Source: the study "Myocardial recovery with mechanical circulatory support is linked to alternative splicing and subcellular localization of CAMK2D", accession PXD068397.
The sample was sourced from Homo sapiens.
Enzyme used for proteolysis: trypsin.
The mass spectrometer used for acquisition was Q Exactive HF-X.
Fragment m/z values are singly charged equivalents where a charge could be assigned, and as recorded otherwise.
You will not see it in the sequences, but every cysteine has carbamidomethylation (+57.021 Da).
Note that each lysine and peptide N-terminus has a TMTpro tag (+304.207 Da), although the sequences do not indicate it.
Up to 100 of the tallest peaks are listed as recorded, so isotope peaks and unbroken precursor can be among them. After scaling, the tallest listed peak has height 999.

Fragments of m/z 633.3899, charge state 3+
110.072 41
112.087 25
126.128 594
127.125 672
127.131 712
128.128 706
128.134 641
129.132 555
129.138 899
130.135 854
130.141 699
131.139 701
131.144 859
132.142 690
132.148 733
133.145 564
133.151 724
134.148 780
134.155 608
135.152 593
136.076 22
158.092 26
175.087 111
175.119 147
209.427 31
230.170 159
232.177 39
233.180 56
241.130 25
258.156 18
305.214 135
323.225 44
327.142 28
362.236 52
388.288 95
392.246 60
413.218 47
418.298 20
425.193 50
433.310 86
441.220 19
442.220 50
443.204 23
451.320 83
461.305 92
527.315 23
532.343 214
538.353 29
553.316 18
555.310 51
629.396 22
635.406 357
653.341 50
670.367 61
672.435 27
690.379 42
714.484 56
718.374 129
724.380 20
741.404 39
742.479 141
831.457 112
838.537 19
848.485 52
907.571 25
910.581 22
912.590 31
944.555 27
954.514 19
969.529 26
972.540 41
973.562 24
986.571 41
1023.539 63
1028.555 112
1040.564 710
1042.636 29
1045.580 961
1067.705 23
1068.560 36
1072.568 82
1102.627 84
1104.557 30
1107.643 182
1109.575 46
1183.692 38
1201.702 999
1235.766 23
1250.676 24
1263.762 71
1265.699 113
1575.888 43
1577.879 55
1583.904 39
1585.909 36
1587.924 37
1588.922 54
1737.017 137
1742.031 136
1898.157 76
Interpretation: SYYLKPSK - very likely, 90%
PTMs: only the fixed ones | Error: -0.8 ppm | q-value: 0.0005 | Protein match: Protein NipSnap homolog 3A (NIPSNAP3A, Q9UFN0) | Position in protein: 41-48 | Organism: Homo sapiens | Neutral mass: 1897.148 Da
Peak identities: reporter (126.128); reporter (127.125); reporter (127.131); reporter (128.128); reporter (128.134); reporter (129.132); reporter (129.138); reporter (130.135); reporter (130.141); reporter (131.139); reporter (131.144); reporter (132.142); reporter (132.148); reporter (133.145); reporter (133.151); reporter (134.148); reporter (134.155); reporter (135.152); imm. Y (136.076); intact tag (305.214); b(1) (392.246); y(1)-H2O (433.310); y(1) (451.320); a(2) (527.315); y(2) (538.353); b(2) (555.310); y(3) (635.406); y(6)++ (672.435); a(3) (690.379); b(3) (718.374); b(4) (831.457); y(4) (1067.705); a(5) (1235.766); b(5) (1263.762); p (1898.157)